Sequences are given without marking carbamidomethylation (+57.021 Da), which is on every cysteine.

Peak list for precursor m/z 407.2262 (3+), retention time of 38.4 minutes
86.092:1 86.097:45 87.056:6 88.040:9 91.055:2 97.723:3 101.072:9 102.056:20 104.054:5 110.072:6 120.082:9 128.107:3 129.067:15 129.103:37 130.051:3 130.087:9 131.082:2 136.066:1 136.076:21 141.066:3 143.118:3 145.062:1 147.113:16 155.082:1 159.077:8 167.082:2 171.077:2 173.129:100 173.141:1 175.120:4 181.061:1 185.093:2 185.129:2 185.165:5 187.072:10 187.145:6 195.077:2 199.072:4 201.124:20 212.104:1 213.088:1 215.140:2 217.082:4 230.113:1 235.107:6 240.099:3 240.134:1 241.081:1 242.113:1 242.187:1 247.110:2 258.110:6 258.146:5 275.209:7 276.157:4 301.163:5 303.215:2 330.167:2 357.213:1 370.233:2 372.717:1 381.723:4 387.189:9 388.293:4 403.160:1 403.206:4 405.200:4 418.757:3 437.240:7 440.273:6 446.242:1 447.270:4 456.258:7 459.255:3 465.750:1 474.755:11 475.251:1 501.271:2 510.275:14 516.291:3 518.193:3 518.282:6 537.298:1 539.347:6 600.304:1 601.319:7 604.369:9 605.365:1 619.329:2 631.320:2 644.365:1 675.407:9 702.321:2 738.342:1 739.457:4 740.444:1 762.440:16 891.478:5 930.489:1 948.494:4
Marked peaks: y1 +K at 147.113, y2 +K at 275.209, y3 +L at 388.293, y5 +SE at 604.369, y6 +A at 675.407, y7 +S at 762.440, y7++ at 381.723, y8 +E at 891.478, y8++ at 446.242, y9++ +G at 474.755, y10++ +A at 510.275, b2 +SL at 201.124, y1-H2O at 129.103, y1-NH3 at 130.087, y7-H2O++ at 372.717, y8-H2O++ at 437.240, y9-H2O at 930.489, y9-H2O++ at 465.750, y10-H2O++ at 501.271, a2 at 173.129, int(AG-CO) at 101.072, int(AG) at 129.067, int(SA-CO) at 131.082, int(SA-H2O) at 141.066, int(SA) at 159.077, int(LA) at 185.129, int(GE) at 187.072, int(ES-H2O) at 199.072, int(ES) at 217.082, int(AGE-H2O) at 240.099, int(LK) at 242.187, int(AGE) at 258.110, int(SEL) at 330.167, imm L/I at 86.097, imm E at 102.056
Rank 1: SLAGESASELKK
Reliability: 99%
Formula: C51H90N14O20 | Monoisotopic mass: 1218.6456 Da | Error: +9.2 ppm | Explained intensity: 64% | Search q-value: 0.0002 | Observed mass: 1218.657 Da

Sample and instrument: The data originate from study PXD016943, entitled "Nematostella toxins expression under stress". Source organism: Nematostella vectensis. Sample conditions: material: whole polyps (3 females pooled); strain: North Carolina population; treatment: control (20 °C, normal conditions). The protein sample was treated with trypsin for digestion. Peptides were fragmented with HCD and the spectra were recorded on Q Exactive.